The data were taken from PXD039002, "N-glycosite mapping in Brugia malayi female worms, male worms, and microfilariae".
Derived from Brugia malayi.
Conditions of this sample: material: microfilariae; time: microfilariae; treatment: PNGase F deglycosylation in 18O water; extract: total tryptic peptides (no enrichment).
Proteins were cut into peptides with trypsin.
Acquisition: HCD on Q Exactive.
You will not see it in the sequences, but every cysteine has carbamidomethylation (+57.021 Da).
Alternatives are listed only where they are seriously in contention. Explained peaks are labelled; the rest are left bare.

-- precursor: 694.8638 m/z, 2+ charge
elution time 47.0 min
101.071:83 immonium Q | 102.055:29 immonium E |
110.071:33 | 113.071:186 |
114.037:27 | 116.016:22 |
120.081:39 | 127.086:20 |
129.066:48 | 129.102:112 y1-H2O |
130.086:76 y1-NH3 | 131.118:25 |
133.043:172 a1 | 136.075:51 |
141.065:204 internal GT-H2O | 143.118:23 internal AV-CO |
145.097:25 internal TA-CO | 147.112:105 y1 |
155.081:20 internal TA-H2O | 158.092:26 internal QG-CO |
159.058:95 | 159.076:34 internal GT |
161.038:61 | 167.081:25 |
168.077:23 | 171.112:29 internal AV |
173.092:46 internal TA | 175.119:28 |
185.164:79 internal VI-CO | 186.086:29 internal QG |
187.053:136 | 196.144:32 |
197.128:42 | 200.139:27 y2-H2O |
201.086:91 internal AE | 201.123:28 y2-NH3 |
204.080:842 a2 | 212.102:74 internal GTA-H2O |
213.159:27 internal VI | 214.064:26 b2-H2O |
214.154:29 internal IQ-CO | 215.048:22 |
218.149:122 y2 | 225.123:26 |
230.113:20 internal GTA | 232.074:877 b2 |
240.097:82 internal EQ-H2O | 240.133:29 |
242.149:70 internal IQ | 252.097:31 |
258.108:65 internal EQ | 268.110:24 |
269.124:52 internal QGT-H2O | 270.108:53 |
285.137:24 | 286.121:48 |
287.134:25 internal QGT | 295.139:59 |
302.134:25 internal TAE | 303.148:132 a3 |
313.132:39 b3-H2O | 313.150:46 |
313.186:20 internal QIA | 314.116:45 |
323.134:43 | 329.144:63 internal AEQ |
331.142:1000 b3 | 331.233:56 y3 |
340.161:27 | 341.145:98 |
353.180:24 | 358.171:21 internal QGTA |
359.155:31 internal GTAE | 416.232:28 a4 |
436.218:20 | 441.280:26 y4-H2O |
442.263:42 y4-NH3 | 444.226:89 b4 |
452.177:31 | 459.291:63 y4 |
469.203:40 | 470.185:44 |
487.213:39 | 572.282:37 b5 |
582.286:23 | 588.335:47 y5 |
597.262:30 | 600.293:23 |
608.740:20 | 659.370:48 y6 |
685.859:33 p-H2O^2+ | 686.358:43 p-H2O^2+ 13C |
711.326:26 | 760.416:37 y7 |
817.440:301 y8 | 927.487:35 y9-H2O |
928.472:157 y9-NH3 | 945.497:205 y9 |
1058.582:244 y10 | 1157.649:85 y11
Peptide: CAVIQGTAEQIAK
Posterior probability: 0.99
PTMs: only the fixed ones
Precursor error: +0.1 ppm
Share of listed intensity explained: 78%
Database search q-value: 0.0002